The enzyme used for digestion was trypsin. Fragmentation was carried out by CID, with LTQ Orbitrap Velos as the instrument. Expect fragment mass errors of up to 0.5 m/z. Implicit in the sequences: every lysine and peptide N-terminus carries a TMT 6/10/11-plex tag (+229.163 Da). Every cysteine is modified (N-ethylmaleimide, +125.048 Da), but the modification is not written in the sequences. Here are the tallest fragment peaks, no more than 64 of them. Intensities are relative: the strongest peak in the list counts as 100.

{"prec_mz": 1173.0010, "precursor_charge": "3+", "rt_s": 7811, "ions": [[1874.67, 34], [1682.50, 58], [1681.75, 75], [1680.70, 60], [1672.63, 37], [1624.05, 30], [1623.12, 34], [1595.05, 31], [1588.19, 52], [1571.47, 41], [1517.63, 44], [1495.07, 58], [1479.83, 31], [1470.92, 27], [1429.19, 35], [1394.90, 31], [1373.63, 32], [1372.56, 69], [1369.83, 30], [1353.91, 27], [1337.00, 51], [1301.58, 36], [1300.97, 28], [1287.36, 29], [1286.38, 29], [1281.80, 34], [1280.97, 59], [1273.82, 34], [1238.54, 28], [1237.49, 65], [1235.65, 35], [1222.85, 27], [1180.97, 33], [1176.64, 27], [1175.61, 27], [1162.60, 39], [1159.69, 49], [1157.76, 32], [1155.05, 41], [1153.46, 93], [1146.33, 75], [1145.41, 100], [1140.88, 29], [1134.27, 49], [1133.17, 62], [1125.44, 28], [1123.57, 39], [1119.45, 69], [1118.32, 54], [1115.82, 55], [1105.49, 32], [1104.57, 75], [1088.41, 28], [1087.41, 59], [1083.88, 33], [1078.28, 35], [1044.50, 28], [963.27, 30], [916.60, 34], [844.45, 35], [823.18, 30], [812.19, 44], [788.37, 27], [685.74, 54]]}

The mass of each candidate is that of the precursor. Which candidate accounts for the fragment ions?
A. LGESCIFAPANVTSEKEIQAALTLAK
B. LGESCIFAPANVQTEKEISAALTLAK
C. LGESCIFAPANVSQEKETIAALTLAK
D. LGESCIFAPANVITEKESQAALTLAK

LGESCIFAPANVTSEKEIQAALTLAK, option A.

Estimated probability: 0.99
Fragment matches: 1104.57 is b7, 1372.56 is b21++, 1237.49 is b18++, 1280.97 is y20++, 1495.07 is y23++, 1588.19 is y25++, 1337.00 is b20++, 1571.47 is b25++, 1123.57 is y17++, 1301.58 is b19++, 1429.19 is b22++, 844.45 is b5, 916.60 is y7, 1180.97 is b17++, 1157.76 is y9, 1105.49 is b7 13C, 1044.50 is y8, 1175.61 is b8